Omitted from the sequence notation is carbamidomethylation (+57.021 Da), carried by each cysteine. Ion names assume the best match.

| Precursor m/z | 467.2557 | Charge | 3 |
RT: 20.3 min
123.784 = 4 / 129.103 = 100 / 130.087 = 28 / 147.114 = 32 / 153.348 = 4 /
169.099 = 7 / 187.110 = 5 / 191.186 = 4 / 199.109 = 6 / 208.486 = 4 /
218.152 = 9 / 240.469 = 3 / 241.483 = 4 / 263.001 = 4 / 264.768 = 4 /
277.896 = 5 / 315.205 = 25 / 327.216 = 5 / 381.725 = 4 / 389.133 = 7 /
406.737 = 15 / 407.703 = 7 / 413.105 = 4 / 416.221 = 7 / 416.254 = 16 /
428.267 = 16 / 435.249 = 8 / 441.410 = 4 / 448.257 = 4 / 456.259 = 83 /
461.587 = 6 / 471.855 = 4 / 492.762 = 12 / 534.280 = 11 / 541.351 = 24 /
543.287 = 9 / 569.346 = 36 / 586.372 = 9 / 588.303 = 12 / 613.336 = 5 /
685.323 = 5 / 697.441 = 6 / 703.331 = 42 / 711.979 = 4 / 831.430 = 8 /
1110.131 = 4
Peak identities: {"y1 +K": 147.114, "y2 +A": 218.152, "y3 +P": 315.205, "y4 +T": 416.254, "y6 +GD": 588.303, "y7 +N[+0.9840]": 703.331, "y8 +K": 831.430, "y8++": 416.221, "b3 +RLG": 327.216, "b4 +E": 456.259, "b5 +I": 569.346, "b6 +K": 697.441, "b7++ +N[+0.9840]": 406.737, "b8++ +G": 435.249, "b9++ +D": 492.762, "b10++ +T": 543.287, "y1-H2O": 129.103, "y1-NH3": 130.087, "y7-H2O": 685.323, "y8-NH3++": 407.703, "b10-H2O++": 534.280, "a4": 428.267, "a5": 541.351, "precursor-NH3+++": 461.587, "int. PA": 169.099, "int. TP": 199.109, "int. N[+0.9840]GDT": 389.133}
Call: RLGEIKN[+0.9840]GDTPAK, secure, 99%
Precursor mass error: -1.0 ppm
Matched intensity: 87%
Precursor neutral mass: 1398.745 Da
Residues the ladder does not order: R1-G3

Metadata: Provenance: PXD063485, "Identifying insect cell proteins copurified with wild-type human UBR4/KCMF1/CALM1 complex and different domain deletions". The sample was prepared from Trichoplusia ni. Sample conditions: strain: High Five cells; material: purified recombinant human UBR4/KCMF1/CALM1 complex with copurified insect proteins; extract: HisTrap affinity and size-exclusion purification. Cleavage enzyme: trypsin. How were the spectra acquired? On Orbitrap Exploris 480, using HCD.